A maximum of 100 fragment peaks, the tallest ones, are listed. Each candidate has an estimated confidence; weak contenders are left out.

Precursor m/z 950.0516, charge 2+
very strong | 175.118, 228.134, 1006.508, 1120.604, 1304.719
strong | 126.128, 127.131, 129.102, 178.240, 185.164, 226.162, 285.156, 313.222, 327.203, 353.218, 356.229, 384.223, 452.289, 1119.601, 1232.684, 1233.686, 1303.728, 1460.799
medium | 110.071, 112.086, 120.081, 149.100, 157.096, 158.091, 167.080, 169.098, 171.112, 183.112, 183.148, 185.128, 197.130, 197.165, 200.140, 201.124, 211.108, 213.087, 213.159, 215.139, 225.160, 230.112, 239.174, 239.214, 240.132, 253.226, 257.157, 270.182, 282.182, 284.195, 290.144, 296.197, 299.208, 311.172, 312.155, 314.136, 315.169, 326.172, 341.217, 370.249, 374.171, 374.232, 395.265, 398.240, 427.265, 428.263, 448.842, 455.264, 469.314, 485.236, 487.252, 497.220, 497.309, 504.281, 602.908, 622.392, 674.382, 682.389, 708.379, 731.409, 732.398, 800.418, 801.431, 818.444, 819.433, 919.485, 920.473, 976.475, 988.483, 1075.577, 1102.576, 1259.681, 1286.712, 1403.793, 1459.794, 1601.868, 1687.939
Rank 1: VLGGLGVAIISTSGGLLTDR (99%)
Modified residues: none; Share of listed intensity explained: 46%; Bonds covered: 16 of 19; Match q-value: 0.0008; Taxon: Actinosynnema pretiosum
Ions assigned: y1 (175.118) | y2 (290.144) | y4 (504.281) | y6 (674.382) | y7 (731.409) | y8 (818.444) | y9 (919.485) | y10 (1006.508) | y11 (1119.601) | y12 (1232.684) | y13 (1303.728) | y15 (1459.794) | b2 (213.159) | b3 (270.182) | b4 (327.203) | b6 (497.309) | y1-NH3 (158.091) | y3-NH3 (374.171) | y4-NH3 (487.252) | y8-H2O (800.418) | y11-NH3 (1102.576) | y13-NH3 (1286.712) | a2 (185.164) | a4 (299.208) | a6 (469.314) | int. LGG (228.134) | int. VAI (284.195) | int. GGLG (285.156) | int. SGGL (315.169) | int. LGGL (341.217) | immonium R-NH3 (112.086) | y11 13C (1120.604) | y12 13C (1233.686)

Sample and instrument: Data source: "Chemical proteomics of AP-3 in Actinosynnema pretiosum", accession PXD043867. Sample source (organism): Actinosynnema pretiosum. Sample details: strain: ATCC 31280; material: mycelium cell lysate; genotype: wild type; extract: photoaffinity probe pull-down, streptavidin enrichment; tmt mix: dead-YNE control probe (126) and QG-YNE AP-3 probe (127). The proteins had been digested by trypsin. These are HCD spectra acquired on Orbitrap Fusion Lumos.